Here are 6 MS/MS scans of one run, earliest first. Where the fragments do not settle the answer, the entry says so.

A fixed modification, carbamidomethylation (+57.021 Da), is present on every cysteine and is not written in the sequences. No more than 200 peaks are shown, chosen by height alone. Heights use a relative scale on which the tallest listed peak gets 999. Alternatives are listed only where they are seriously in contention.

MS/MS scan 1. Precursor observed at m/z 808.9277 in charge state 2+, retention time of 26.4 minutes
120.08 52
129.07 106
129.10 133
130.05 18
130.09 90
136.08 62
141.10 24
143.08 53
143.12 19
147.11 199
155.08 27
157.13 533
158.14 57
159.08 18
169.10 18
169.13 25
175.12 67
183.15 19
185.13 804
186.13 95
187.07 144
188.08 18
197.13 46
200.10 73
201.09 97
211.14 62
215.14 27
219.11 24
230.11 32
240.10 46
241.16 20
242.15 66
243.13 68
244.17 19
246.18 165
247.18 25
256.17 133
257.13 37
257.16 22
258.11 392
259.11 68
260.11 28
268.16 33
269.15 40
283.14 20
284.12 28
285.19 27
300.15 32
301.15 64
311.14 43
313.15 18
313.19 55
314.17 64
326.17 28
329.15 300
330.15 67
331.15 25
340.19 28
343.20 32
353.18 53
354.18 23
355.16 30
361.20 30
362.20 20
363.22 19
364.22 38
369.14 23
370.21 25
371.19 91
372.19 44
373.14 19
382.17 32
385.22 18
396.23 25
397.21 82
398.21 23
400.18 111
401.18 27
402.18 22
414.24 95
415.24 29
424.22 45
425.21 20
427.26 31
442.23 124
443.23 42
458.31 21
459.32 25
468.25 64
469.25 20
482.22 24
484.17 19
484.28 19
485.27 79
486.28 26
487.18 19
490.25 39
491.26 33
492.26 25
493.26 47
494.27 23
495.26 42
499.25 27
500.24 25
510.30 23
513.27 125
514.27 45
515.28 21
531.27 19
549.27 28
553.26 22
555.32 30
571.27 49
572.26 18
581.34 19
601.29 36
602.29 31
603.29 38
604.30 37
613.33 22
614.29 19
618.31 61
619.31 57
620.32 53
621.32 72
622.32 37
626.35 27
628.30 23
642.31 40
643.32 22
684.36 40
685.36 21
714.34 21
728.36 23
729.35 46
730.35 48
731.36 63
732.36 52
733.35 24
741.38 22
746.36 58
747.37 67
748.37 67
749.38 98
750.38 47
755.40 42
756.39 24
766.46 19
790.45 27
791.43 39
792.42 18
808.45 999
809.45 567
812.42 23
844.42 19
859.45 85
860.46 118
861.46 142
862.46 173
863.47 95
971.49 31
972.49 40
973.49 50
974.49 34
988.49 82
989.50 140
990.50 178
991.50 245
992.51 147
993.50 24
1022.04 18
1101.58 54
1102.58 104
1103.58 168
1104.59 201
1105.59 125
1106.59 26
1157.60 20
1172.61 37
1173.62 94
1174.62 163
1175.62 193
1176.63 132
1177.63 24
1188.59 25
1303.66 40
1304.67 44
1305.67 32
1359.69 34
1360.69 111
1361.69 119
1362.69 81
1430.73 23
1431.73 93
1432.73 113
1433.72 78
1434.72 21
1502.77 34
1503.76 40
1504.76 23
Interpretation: IAAGEALELQQEDVK isolated at M+3, almost certain, 99%
Intensity explained: 54%
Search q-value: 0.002
Peak labels: 185.13 b2, 157.13 a2, 258.11 int(AGE), 329.15 int(AAGE), 991.50 y8 3rd isotope, 1104.59 y9 3rd isotope, 147.11 y1, 1175.62 y10 3rd isotope, 990.50 y8 2nd isotope, 862.46 y7 3rd isotope, 1103.58 y9 2nd isotope, 246.18 y2, 1174.62 y10 2nd isotope, 861.46 y7 2nd isotope, 989.50 y8 isotope, 129.10 y1-H2O, 256.17 b3, 513.27 b6, 442.23 b5, 860.46 y7 isotope, 1102.58 y9 isotope, 749.38 y6 3rd isotope, 186.13 b2 isotope, 414.24 a5, 1173.62 y10 isotope, 371.19 int(ELQ), 130.09 y1-NH3, 859.45 y7, 988.49 y8, 485.27 a6, 200.10 int(AAG), 621.32 y5 3rd isotope, 259.11 int(AGE) isotope, 330.15 int(AAGE) isotope, 748.37 y6 2nd isotope, 747.37 y6 isotope, 314.17 int(EAL), 731.36 y6-NH3 2nd isotope, 618.31 y5, 746.36 y6, 619.31 y5 isotope, 158.14 a2 isotope, 313.19 b4, 1101.58 y9, 620.32 y5 2nd isotope, 353.18 int(ELQ-H2O), 732.36 y6-NH3 3rd isotope, 730.35 y6-NH3 isotope, 240.10 int(AGE-H2O), 729.35 y6-NH3, 514.27 b6 isotope, 424.22 b5-H2O, 495.26 b6-H2O, 755.40 b8, 443.23 b5 isotope, 490.25 y4, 603.29 y5-NH3 2nd isotope, 604.30 y5-NH3 3rd isotope, 1172.61 y10, 601.29 y5-NH3, 343.20 y3-H2O, 602.29 y5-NH3 isotope, 427.26 int(ALEL), 415.24 a5 isotope, 260.11 int(AGE) 2nd isotope, 499.25 int(ELQQ), 626.35 b7, 285.19 a4, 486.28 a6 isotope, 247.18 y2 isotope, 370.21 int(LQQ), 331.15 int(AAGE) 2nd isotope, 728.36 y6-H2O, 484.28 int(LELQ), 373.14 int(QED)

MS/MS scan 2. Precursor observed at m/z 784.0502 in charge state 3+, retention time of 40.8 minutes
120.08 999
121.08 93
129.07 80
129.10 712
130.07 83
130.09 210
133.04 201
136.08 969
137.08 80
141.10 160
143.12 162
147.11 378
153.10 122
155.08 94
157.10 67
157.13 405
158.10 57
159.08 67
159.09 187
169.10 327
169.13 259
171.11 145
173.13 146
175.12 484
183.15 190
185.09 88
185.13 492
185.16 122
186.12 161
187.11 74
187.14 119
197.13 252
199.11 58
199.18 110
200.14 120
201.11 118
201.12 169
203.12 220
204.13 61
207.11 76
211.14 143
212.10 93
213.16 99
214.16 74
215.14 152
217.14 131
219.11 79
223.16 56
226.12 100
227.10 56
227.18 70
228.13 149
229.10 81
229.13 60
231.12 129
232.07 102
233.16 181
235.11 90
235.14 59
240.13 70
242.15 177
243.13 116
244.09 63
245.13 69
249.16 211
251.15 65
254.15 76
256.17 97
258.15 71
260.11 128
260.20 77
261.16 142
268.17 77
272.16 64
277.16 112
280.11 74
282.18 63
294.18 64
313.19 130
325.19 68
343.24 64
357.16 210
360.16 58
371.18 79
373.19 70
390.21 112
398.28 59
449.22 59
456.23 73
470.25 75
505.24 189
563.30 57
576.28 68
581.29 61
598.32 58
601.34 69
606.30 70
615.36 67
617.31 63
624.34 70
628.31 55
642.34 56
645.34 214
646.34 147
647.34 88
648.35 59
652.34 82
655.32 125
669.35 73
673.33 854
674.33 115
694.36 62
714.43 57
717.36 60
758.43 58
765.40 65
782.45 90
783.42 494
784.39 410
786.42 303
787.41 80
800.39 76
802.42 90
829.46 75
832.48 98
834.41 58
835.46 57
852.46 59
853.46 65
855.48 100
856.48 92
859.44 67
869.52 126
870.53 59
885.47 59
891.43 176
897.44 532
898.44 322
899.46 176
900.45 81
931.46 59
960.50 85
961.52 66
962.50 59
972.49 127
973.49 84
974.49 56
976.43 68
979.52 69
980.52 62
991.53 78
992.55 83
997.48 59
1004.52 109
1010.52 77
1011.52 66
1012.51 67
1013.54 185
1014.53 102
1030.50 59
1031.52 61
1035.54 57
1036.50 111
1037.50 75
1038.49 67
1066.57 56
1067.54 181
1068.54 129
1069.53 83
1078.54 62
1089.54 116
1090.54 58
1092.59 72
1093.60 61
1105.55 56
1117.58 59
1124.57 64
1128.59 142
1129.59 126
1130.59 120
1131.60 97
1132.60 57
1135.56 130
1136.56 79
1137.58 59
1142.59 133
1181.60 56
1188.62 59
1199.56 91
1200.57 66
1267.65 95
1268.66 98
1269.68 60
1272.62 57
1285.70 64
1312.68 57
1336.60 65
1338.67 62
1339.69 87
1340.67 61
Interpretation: LAACFIDSMASLGLPGHGCTIR isolated at M+3, highly likely, 90%
Intensity explained: 19%
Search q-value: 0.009
Peak labels: 120.08 Imm-F, 897.44 y8, 185.13 b2, 175.12 y1, 157.13 a2, 898.44 y8 isotope, 133.04 Imm-C(cam), 1067.54 y10, 186.12 y3-H2O²⁺, 1068.54 y10 isotope, 256.17 b3, 121.08 Imm-F isotope, 268.17 int(GLP), 1010.52 y9, 800.39 y7, 258.15 int(SLG), 240.13 int(SLG-H2O), 606.30 y5, 325.19 int(GLPG), 1011.52 y9 isotope, 449.22 y8²⁺

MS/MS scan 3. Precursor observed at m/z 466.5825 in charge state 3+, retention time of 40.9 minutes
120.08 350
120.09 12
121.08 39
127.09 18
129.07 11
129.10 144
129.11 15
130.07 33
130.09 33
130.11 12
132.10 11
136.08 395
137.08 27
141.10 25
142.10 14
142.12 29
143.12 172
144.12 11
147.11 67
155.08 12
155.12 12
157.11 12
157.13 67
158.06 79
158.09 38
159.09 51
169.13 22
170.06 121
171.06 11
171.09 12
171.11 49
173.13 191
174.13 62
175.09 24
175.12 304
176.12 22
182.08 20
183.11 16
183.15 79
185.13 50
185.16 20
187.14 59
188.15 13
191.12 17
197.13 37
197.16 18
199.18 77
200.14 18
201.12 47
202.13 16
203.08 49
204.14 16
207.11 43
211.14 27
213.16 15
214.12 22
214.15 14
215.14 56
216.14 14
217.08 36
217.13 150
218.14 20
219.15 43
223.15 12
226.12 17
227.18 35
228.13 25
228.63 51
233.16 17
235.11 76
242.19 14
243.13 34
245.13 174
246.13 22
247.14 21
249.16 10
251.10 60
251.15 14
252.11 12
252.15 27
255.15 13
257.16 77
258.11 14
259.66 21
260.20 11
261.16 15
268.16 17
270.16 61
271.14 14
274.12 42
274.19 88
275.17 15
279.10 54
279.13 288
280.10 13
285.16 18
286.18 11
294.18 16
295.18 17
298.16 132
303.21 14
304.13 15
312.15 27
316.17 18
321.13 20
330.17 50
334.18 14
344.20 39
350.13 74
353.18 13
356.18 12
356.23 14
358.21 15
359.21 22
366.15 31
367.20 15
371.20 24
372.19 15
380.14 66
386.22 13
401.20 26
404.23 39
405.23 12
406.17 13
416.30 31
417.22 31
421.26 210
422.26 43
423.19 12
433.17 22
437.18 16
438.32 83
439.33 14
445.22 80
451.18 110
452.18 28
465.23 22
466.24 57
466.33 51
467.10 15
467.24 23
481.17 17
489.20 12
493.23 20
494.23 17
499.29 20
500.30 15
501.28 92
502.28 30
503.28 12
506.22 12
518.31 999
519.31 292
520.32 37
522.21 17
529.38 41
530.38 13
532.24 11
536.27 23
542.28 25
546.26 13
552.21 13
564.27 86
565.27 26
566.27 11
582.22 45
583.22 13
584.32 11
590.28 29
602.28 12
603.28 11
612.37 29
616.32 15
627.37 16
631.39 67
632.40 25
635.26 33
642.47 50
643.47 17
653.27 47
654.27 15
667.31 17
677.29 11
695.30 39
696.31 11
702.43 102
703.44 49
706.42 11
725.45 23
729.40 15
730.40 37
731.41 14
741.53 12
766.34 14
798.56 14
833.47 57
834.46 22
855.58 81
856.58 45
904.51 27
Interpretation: ITDYAMALPFVR isolated at M+1, almost certain, 99%
Intensity explained: 58%
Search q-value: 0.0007
Peak labels: 518.31 y4, 136.08 Imm-Y, 120.08 Imm-F, 175.12 y1, 519.31 y4 isotope, 421.26 y3, 245.13 int(PF), 217.13 int(PF-CO), 451.18 int(TDYA), 702.43 y6, 501.28 y4-NH3, 274.19 y2, 564.27 b5, 183.15 int(LP-CO), 257.16 y2-NH3, 235.11 int(YA), 350.13 int(DYA), 157.13 int(AL-CO), 631.39 y5, 380.14 int(TDY), 251.10 int(DY-CO), 187.14 a2, 833.47 y7, 215.14 b2, 279.10 int(DY), 185.13 int(AL), 330.17 b3, 203.08 int(AM), 703.44 y6 isotope, 219.15 int(FV-CO), 207.11 int(YA-CO), 422.26 y3 isotope, 274.12 int(AMA), 404.23 y3-NH3, 121.08 Imm-F isotope, 695.30 b6, 158.09 y1-NH3, 520.32 y4 2nd isotope, 197.13 b2-H2O, 217.08 int(TD), 366.15 int(YAM), 502.28 y4-NH3 isotope, 452.18 int(TDYA) isotope, 137.08 Imm-Y isotope, 211.14 int(LP), 904.51 y8, 312.15 b3-H2O, 632.40 y5 isotope, 175.09 int(AM-CO), 536.27 a5, 246.13 int(PF) isotope, 465.23 a4, 176.12 y1 isotope, 259.66 y4²⁺, 247.14 int(FV), 493.23 b4, 218.14 int(PF-CO) isotope, 316.17 int(MAL), 481.17 int(DYAM), 437.18 int(YAMA), 358.21 int(LPF), 500.30 y4-H2O, 129.11 Imm-R, 216.14 b2 isotope, 766.34 b7, 188.15 a2 isotope, 546.26 b5-H2O, 280.10 int(DY) isotope, 503.28 y4-NH3 2nd isotope, 252.11 int(DY-CO) isotope, 405.23 y3-NH3 isotope, 157.11 y1-H2O, 677.29 b6-H2O, 696.31 b6 isotope

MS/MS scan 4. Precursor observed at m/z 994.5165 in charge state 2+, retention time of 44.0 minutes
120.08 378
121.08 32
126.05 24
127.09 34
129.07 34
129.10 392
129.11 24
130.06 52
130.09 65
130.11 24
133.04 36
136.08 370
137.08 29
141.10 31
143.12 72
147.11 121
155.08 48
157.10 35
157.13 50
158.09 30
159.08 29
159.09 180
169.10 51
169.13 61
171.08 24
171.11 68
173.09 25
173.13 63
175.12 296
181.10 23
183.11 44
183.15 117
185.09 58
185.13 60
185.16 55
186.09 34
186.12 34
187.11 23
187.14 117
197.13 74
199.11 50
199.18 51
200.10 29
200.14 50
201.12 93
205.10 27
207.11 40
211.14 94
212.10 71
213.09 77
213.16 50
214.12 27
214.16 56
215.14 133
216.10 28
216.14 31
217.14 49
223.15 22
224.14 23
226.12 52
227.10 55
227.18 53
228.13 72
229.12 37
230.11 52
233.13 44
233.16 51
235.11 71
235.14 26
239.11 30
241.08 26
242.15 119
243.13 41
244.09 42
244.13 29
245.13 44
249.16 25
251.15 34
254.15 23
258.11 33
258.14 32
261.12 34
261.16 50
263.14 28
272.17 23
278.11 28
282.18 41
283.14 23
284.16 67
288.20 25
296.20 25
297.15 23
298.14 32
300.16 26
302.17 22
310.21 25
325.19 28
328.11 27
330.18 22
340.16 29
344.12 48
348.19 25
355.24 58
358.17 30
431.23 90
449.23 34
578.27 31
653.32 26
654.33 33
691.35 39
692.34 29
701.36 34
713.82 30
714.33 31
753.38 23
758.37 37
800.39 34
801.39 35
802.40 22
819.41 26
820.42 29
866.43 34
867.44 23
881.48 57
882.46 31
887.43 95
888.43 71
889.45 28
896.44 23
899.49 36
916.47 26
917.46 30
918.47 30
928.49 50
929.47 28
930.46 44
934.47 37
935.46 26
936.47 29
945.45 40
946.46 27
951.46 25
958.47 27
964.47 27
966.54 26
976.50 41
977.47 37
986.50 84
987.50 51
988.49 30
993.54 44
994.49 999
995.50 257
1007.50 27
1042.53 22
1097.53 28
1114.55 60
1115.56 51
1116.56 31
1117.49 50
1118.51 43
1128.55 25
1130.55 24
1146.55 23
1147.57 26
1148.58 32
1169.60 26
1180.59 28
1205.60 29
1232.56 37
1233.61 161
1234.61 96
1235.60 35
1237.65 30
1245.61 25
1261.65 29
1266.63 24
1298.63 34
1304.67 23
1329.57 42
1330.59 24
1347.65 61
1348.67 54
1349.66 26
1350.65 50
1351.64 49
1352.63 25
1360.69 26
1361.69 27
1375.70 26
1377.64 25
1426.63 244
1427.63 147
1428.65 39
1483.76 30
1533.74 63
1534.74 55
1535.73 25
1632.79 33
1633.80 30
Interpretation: QLIVWNPEAEEILGGYR isolated at M+1, about even, 40%
Peak labels: 136.08 Imm-Y, 175.12 y1, 159.09 Imm-W, 1233.61 y11, 242.15 b2, 1234.61 y11 isotope, 228.13 int(LGG), 1533.74 y13, 1347.65 y12, 355.24 b3, 214.16 a2, 1534.74 y13 isotope, 758.37 y13-H2O²⁺, 1632.79 y14, 298.14 int(PEA), 158.09 y1-NH3, 918.47 y8-H2O, 1633.80 y14 isotope, 137.08 Imm-Y isotope, 936.47 y8, 1180.59 b10, 278.11 int(GGY), 1007.50 y9, 1535.73 y13 2nd isotope, 129.11 Imm-R, 224.14 b2-H2O

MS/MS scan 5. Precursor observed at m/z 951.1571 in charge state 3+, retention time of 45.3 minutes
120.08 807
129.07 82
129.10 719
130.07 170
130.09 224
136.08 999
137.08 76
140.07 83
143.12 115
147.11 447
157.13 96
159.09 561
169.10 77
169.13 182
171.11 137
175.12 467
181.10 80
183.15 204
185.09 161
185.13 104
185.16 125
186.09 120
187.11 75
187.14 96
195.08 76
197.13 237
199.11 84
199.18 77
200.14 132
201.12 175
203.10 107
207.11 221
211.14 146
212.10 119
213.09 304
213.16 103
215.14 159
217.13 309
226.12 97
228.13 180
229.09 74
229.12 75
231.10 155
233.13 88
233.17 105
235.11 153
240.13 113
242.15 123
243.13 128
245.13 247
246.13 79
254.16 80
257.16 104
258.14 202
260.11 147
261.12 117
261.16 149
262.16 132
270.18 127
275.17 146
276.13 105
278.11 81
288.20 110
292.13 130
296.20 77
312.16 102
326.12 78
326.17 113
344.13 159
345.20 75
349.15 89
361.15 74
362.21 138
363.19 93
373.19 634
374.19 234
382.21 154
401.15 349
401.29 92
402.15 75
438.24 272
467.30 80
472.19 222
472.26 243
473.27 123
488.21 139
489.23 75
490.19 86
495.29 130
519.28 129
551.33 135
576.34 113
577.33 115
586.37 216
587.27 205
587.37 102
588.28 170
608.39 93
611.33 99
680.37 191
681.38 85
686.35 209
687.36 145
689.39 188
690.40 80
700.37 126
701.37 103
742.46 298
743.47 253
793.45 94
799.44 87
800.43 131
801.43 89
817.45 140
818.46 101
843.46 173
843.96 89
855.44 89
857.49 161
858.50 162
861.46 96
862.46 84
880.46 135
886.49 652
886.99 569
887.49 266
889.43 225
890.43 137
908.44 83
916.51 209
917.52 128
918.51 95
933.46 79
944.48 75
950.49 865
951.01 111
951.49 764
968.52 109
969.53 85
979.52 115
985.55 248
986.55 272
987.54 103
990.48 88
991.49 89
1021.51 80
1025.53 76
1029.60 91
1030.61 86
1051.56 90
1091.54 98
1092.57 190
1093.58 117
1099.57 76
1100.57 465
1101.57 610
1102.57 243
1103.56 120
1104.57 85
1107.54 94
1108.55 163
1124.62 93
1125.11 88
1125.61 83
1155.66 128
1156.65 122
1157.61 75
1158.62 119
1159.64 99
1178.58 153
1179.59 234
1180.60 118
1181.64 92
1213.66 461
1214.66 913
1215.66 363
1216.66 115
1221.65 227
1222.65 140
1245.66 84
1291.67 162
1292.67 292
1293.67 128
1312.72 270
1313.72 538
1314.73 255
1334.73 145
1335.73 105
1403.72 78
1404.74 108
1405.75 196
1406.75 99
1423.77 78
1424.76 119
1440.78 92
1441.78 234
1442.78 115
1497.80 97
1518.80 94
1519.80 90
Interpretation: ETMGALFTLDPRPLTDAEVLEIYQK isolated at M+1, highly likely, 90%
Intensity explained: 29%
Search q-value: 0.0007
Peak labels: 136.08 Imm-Y, 120.08 Imm-F, 129.10 y1-H2O, 886.49 y15²⁺, 373.19 int(MGAL), 886.99 y15²⁺ isotope, 147.11 y1, 401.15 b4-H2O, 213.09 b2-H2O, 1292.67 y11-NH3 isotope, 438.24 y3, 887.49 y15²⁺ 2nd isotope, 374.19 int(MGAL) isotope, 130.09 y1-NH3, 472.19 b5-H2O, 258.14 y2-NH3, 680.37 y5, 1092.57 y9, 1291.67 y11-NH3, 344.13 b3-H2O, 231.10 b2, 260.11 int(MGA), 275.17 y2, 362.21 int(LFT), 551.33 y4, 519.28 int(LEIY), 1293.67 y11-NH3 2nd isotope, 242.15 int(GAL), 1093.58 y9 isotope, 326.17 int(LDP), 1404.74 y12-NH3, 203.10 a2, 257.16 y2-H2O, 793.45 y6, 1518.80 y13, 1124.62 y19²⁺, 1519.80 y13 isotope, 681.38 y5 isotope, 1403.72 y12-H2O, 137.08 Imm-Y isotope, 402.15 b4-H2O isotope

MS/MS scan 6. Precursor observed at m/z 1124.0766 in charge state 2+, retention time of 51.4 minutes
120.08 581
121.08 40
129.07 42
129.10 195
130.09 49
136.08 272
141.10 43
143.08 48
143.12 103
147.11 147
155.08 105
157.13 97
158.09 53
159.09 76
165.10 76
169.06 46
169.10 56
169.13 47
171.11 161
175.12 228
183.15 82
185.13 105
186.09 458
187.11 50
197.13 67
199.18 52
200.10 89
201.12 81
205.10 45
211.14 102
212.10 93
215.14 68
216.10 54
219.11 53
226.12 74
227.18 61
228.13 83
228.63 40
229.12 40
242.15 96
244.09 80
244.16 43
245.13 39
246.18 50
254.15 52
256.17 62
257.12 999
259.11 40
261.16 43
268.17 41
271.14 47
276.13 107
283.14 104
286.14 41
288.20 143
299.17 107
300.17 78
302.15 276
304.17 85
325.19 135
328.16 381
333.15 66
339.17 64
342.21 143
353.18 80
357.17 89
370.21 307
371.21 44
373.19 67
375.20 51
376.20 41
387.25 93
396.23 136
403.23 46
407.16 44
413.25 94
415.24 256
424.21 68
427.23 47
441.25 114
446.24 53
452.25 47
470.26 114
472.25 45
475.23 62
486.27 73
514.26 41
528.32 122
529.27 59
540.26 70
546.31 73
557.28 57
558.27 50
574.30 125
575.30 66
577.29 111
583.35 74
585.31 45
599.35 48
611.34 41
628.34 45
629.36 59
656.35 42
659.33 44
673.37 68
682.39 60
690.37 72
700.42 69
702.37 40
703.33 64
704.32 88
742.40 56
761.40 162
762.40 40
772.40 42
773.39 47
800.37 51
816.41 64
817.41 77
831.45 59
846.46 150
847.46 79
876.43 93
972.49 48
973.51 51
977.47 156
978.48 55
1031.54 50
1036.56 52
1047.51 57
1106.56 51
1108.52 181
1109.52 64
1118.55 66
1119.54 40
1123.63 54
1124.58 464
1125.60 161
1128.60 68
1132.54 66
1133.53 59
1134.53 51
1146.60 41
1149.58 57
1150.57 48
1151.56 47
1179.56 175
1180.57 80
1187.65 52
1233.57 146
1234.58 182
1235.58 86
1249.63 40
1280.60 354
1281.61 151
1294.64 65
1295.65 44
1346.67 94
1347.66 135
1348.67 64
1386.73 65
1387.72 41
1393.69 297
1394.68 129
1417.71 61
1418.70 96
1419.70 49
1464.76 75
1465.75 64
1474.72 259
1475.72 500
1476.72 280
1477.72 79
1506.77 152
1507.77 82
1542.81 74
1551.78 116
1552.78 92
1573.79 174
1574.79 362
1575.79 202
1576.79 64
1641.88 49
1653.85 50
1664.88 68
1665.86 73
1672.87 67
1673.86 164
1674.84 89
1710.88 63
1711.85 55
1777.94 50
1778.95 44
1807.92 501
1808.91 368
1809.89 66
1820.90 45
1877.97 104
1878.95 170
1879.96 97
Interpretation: VAAQGFVVGAITCGVLYSMFR isolated at M+1, almost certain, 99%
Intensity explained: 36%
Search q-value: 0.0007
Peak labels: 257.12 int(AQG), 120.08 Imm-F, 1475.72 y13 isotope, 328.16 int(AAQG), 1574.79 y14 isotope, 370.21 b4, 1476.72 y13 2nd isotope, 136.08 Imm-Y, 1474.72 y13, 175.12 y1, 1575.79 y14 2nd isotope, 1234.58 y10 isotope, 1573.79 y14, 171.11 b2, 1233.57 y10, 342.21 a4, 1347.66 y11 isotope, 574.30 b6, 143.12 a2, 1418.70 y12 isotope, 242.15 b3, 1346.67 y11, 1235.58 y10 2nd isotope, 304.17 int(GFV), 228.13 int(VGA), 353.18 b4-NH3, 1477.72 y13 3rd isotope, 817.41 y6 isotope, 540.26 y4, 673.37 b7, 1672.87 y15, 1132.54 y9, 333.15 int(QGF), 575.30 b6 isotope, 816.41 y6, 1348.67 y11 2nd isotope, 1576.79 y14 3rd isotope, 703.33 y5, 256.17 int(VVG), 1417.71 y12, 557.28 b6-NH3, 158.09 y1-NH3, 1419.70 y12 2nd isotope, 972.49 y8, 427.23 b5, 271.14 int(AAQ), 371.21 b4 isotope, 656.35 b7-NH3, 121.08 Imm-F isotope

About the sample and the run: The enzyme used for digestion was trypsin. The spectra come from Q Exactive HF, and fragmentation was by HCD.